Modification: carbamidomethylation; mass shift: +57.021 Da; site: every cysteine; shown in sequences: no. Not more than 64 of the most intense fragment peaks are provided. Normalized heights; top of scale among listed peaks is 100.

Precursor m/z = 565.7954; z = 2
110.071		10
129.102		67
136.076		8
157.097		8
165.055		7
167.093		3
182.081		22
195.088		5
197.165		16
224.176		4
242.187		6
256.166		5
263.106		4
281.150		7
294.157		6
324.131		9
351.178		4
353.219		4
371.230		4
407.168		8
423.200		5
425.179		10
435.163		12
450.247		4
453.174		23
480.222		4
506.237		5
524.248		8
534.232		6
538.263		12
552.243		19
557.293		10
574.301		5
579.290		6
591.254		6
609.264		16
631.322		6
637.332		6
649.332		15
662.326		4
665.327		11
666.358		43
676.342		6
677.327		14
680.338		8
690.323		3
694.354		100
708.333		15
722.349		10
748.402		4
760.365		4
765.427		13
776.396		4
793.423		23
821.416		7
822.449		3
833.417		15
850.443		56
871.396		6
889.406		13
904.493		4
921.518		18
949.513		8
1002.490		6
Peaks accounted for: 182.081 y1 +Y, 281.150 y2 +V, 574.301 y5 +HVG, 631.322 y6 +G, 760.365 y7 +E, 889.406 y8 +E, 1002.490 y9 +I, 242.187 b2 +KI, 371.230 b3 +E, 557.293 b5 +EG, 694.354 b6 +H, 793.423 b7 +V, 850.443 b8 +G, 949.513 b9 +V, 871.396 y8-18, 224.176 b2-18, 353.219 b3-18, 676.342 b6-18, 677.327 b6-17, 776.396 b7-17, 833.417 b8-17, 666.358 a6, 765.427 a7, 822.449 a8, 921.518 a9, 129.102 internal VG-28, 157.097 internal VG, 167.093 internal GH-28, 195.088 internal GH, 256.166 internal VGV, 294.157 internal GHV, 324.131 internal EGH, 351.178 internal GHVG, 423.200 internal EGHV, 453.174 internal EEGH, 110.071 imm. H, 136.076 imm. Y
Peptide: KIEEGHVGVY (confident, 99%)
Elemental formula: C51H79N13O16
Error: -0.5 ppm
Backbone bonds with an ion: 9 of 9
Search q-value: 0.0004
Termini: one end was not made by the enzyme

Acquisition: Sample source (organism): Caenorhabditis elegans. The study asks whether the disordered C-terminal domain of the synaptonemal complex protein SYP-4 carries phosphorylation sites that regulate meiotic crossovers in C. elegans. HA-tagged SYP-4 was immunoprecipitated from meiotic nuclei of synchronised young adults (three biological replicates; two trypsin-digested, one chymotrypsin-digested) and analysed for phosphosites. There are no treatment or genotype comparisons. Conditions of this sample: strain: syp-4::ha(ie29); gfp::cosa-1(meIs8); genotype: HA-tagged SYP-4, GFP-tagged COSA-1; material: meiotic nuclei from germline; time: young adult (48 hours after L1); medium: peptone-enriched nematode growth medium with E. coli OP50; treatment: bait: anti-HA antibody (SYP-4::HA); extract: anti-HA immunoprecipitation, in-gel digestion. The proteins were cleaved with chymotrypsin.